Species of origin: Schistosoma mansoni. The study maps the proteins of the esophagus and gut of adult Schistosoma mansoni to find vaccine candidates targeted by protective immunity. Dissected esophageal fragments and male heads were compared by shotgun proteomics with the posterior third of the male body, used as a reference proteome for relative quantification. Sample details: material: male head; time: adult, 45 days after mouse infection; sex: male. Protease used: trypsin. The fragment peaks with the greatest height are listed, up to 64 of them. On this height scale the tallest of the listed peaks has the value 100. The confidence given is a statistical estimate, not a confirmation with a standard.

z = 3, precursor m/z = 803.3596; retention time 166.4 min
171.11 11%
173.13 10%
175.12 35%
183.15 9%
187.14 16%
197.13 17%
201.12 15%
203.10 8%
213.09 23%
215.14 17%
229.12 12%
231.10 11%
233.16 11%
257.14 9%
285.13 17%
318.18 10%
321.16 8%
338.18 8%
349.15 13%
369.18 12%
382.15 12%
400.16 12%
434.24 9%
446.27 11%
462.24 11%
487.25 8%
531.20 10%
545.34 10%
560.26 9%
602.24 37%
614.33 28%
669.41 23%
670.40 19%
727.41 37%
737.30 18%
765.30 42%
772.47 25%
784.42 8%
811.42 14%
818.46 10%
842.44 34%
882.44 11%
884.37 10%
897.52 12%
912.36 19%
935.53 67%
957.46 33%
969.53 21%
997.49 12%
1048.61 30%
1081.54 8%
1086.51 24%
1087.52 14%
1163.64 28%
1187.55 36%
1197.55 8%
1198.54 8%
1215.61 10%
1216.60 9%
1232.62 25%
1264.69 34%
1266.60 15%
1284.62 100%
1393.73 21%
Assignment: HFDMAYFPDPTEDDIYIYR
Reliability: confident, 99%
PTMs: none | Calculated mass: 2407.0467 Da | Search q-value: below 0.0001 | Source protein: Putative nadh-ubiquinone oxidoreductase 42 kD subunit (G4VN60) | Position in protein: 90-108 | Taxon: Schistosoma mansoni | Measured neutral mass: 2407.057 Da
Annotated peaks: 175.12: y1; 338.18: y2; 614.33: y4; 727.41: y5; 842.44: y6; 957.46: y7; 1086.51: y8; 1187.55: y9; 1284.62: y10; 285.13: b2; 400.16: b3; 531.20: b4; 602.24: b5; 765.30: b6; 912.36: b7; 321.16: y2-NH3; 434.24: y3-NH3; 1266.60: y10-H2O; 382.15: b3-H2O; 257.14: a2; 737.30: a6; 884.37: a7; 201.12: int DI-CO; 203.10: int TE-CO; 213.09: int PD; 229.12: int DI; 231.10: int TE